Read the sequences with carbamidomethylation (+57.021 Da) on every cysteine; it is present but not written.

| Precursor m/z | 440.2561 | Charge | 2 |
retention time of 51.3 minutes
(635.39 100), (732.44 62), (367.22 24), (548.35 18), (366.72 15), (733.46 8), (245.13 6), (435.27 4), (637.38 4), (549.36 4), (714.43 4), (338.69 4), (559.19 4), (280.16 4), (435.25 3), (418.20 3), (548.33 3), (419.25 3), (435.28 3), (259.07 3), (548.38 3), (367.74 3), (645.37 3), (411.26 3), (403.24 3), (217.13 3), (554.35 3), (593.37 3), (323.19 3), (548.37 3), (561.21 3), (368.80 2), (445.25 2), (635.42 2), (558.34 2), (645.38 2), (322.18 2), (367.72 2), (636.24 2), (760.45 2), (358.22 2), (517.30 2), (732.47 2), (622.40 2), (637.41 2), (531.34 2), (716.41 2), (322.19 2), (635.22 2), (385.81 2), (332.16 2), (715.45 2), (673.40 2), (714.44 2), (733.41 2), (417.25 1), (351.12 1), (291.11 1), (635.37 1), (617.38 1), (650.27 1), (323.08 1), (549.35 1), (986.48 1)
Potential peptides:
1. FPSLIFR	confident
PTMs: none | Elemental formula: C44H66N10O9 | Error: -4.3 ppm | Explained intensity: 61% | Backbone bonds with an ion: 5 of 6 | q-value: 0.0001 | Source protein: Nucleoside kinase (NEF87_002670, A0ABY6HSI6) | Residues: 90-96 | Taxon: Candidatus Lokiarchaeum | Observed mass: 878.498 Da
Fragment ions: 322.19 y2, 435.27 y3, 548.35 y4, 635.39 y5, 732.44 y6, 366.72 y6++, 245.13 b2, 332.16 b3, 445.25 b4, 558.34 b5, 531.34 y4-NH3, 617.38 y5-H2O, 714.43 y6-H2O, 411.26 int(PSLI)

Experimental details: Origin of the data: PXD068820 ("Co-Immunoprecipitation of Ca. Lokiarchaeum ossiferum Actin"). Sample from Candidatus Lokiarchaeum ossiferum. Sample conditions: material: formaldehyde-crosslinked cell lysate; treatment: anti-Lokiactin antibody pull-down; extract: immunoprecipitation, on-bead digest. The peptides come from proteins digested with trypsin. Acquired on timsTOF HT.